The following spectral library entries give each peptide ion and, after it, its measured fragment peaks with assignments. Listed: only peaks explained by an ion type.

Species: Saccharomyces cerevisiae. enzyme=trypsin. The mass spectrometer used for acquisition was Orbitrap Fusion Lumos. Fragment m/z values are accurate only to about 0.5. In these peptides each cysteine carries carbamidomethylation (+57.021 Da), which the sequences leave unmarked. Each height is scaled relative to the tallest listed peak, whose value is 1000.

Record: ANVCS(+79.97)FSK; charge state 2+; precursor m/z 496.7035
129.20 ... 306 <y1-H2O> | 147.05 ... 390 <y1> |
186.12 ... 1000 <b2> | 234.16 ... 279 <y2> |
285.03 ... 292 <b3> | 381.30 ... 507 <y3> |
448.12 ... 930 <precursor-H3PO4(2+)> | 450.25 ... 588 <y4-H3PO4> |
487.71 ... 330 <precursor-H2O(2+)> | 548.37 ... 264 <y4> |
610.30 ... 655 <y5-H3PO4> | 709.31 ... 338 <y6-H3PO4>
Posterior probability: 90%
Competing matches: ANVCSFS(+79.97)K (5%)

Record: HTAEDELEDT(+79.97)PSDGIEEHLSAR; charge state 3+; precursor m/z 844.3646
239.19 ... 622 <b2> | 333.19 ... 625 <y3> |
446.30 ... 654 <y4> | 583.37 ... 647 <y5> |
607.27 ... 440 <y11(2+)> | 655.91 ... 946 <y12(2+)> |
703.33 ... 615 <b12(2+)> | 712.28 ... 1000 <y6 or b13-H3PO4(2+)> |
796.36 ... 526 <b7> | 841.39 ... 740 <y7> |
1011.56 ... 616 <y9> | 1126.59 ... 450 <y10> |
1213.61 ... 419 <y11>
Posterior probability: 95%

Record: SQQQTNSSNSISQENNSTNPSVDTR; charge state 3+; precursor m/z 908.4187
175.18 ... 173 <y1> | 216.16 ... 490 <b2> |
276.14 ... 1000 <y2> | 327.20 ... 145 <b3-NH3> |
344.27 ... 190 <b3> | 391.17 ... 330 <y3> |
472.18 ... 193 <b4 or y4-H2O> | 490.25 ... 126 <y4> |
573.31 ... 128 <b5> | 577.35 ... 125 <y5> |
674.35 ... 981 <y6> | 675.38 ... 292 <y6+i> |
722.52 ... 117 <y13-H2O(2+)> | 788.43 ... 266 <y7> |
789.41 ... 147 <y7+i> | 889.40 ... 199 <y8> |
976.47 ... 400 <y9> | 977.51 ... 170 <y9+i> |
1090.56 ... 142 <y10> | 1204.59 ... 273 <y11> |
1205.69 ... 210 <y11+i>
Posterior probability: 99%